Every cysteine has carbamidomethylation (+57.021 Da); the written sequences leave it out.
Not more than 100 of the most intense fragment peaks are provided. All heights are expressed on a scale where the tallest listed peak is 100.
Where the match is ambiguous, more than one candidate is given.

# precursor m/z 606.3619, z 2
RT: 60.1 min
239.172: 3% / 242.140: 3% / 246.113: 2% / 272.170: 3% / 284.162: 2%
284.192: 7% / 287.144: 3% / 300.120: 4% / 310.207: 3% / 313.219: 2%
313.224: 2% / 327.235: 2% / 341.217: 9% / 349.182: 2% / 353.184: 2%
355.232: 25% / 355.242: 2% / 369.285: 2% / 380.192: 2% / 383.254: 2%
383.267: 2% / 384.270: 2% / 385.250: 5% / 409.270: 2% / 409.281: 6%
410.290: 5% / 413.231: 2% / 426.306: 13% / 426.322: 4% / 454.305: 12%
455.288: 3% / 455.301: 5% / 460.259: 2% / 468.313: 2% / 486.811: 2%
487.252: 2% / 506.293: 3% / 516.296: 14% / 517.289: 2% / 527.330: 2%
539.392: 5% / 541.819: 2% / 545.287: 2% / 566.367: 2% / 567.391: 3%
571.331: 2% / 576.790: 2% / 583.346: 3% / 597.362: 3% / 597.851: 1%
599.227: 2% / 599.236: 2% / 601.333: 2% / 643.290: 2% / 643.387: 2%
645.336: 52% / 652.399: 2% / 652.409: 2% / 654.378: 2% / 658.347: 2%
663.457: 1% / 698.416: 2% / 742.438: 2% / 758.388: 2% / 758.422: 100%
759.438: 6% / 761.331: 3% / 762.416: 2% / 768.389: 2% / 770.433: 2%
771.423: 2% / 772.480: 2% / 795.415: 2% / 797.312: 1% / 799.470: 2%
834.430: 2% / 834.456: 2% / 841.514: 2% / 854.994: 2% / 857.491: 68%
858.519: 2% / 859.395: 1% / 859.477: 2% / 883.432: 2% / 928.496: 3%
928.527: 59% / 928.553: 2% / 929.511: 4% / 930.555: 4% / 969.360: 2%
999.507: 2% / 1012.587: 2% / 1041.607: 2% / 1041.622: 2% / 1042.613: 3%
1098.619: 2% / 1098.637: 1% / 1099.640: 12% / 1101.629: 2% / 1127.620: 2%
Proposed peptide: LGLAVIEMIPR
Assignment confidence: firm
Monoisotopic mass: 1210.7108 Da; Precursor mass error: -1.3 ppm; Intensity explained: 66%; Cleavages seen: 9 of 10; Protein's organism: Candidatus Lokiarchaeum; Measured neutral mass: 1210.709 Da; Stretches of unproven order: P10-R11
Marked peaks: 272.17: y2+, 284.19: b3+, 341.22: internal GLAV, 355.23: b4+, 385.25: y3+, 426.31: a5+, 454.31: b5+, 516.30: y4+, 539.39: a6+, 567.39: b6+, 597.36: precursor-H2O++, 597.85: precursor-NH3++, 645.34: y5+, 758.42: y6+, 857.49: y7+, 928.53: y8+, 1041.61: y9+, 1098.64: y10+

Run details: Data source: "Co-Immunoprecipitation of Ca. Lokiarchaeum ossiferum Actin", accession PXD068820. In terms of species, the sample is from Candidatus Lokiarchaeum ossiferum. Recorded for this sample: material: formaldehyde-crosslinked cell lysate; treatment: anti-Lokiactin antibody pull-down; extract: immunoprecipitation, on-bead digest. Digestion enzyme: trypsin. Acquired on timsTOF HT.